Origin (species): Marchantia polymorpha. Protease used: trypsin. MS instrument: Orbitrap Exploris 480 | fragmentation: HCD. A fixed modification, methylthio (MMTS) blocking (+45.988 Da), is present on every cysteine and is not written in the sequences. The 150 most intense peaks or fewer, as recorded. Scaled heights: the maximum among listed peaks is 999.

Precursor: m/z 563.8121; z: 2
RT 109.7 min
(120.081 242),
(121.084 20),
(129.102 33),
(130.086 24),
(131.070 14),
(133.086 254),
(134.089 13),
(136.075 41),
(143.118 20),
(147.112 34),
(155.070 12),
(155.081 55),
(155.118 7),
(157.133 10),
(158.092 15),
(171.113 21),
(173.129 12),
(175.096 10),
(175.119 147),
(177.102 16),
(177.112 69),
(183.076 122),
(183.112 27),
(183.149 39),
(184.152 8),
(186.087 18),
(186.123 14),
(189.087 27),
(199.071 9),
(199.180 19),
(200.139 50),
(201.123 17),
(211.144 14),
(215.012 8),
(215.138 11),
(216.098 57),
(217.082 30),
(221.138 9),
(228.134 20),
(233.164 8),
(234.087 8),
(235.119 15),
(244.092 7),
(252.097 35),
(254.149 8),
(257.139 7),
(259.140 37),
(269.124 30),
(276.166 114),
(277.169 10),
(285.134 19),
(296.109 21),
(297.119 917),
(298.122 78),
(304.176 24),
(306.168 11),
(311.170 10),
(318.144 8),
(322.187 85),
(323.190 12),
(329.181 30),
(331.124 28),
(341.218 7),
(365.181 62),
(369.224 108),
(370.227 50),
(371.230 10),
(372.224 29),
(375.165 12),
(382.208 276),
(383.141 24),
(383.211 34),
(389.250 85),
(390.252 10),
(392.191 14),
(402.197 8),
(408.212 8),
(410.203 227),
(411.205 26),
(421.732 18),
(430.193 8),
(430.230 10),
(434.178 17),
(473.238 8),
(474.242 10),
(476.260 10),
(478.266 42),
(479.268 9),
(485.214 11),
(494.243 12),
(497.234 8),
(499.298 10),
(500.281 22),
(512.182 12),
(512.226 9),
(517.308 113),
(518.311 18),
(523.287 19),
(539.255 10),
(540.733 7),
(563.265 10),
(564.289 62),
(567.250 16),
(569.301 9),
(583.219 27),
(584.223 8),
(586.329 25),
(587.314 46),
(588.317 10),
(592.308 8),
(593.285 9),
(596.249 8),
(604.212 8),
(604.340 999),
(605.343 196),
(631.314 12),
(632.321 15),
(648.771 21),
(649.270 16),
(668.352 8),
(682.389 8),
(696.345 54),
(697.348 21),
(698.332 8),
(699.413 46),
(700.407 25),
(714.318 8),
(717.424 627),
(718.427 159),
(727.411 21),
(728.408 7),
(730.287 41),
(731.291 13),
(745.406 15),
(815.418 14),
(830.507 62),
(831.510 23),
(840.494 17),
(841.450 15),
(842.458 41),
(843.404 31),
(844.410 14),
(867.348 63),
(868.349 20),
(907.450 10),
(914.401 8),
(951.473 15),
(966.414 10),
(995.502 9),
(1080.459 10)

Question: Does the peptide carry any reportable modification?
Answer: Modified: yes (cyclisation to pyroglutamate on the N-terminus).

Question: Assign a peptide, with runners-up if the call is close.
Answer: (pyro)-QANLLSQLTR, 99%

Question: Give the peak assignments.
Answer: 155.08 -> a2, 158.09 -> y1-NH3, 173.13 -> int LS-CO, 175.12 -> y1, 183.08 -> b2, 183.11 -> int LS-H2O, 186.09 -> int AN, 200.14 -> int NL-CO, 201.12 -> int LS, 215.14 -> int LT, 216.10 -> int SQ, 228.13 -> int NL, 259.14 -> y2-NH3, 269.12 -> a3, 276.17 -> y2, 277.17 -> y2 M+1, 297.12 -> b3, 298.12 -> b3 M+1, 311.17 -> int LSQ-H2O, 329.18 -> int LSQ, 341.22 -> int NLL, 372.22 -> y3-NH3, 382.21 -> a4, 383.21 -> a4 M+1, 389.25 -> y3, 390.25 -> y3 M+1, 392.19 -> b4-H2O, 410.20 -> b4, 411.21 -> b4 M+1, 430.23 -> int SQLT, 499.30 -> y4-H2O, 500.28 -> y4-NH3, 517.31 -> y4, 518.31 -> y4 M+1, 523.29 -> b5, 586.33 -> y5-H2O, 587.31 -> y5-NH3, 588.32 -> y5-NH3 M+1, 592.31 -> b6-H2O, 604.34 -> y5, 605.34 -> y5 M+1, 699.41 -> y6-H2O, 717.42 -> y6, 718.43 -> y6 M+1, 830.51 -> y7, 831.51 -> y7 M+1
Another precursor seems to contribute: AIHPGYGFLSENVHFAESCK (4+, m/z 563.76): 147.11 -> y1, 296.11 -> y2, 322.19 -> b3, 383.14 -> y3, 476.26 -> b5, 512.18 -> y4, 583.22 -> y5, 696.35 -> b7, 730.29 -> y6, 867.35 -> y7, 966.41 -> y8, 1080.46 -> y9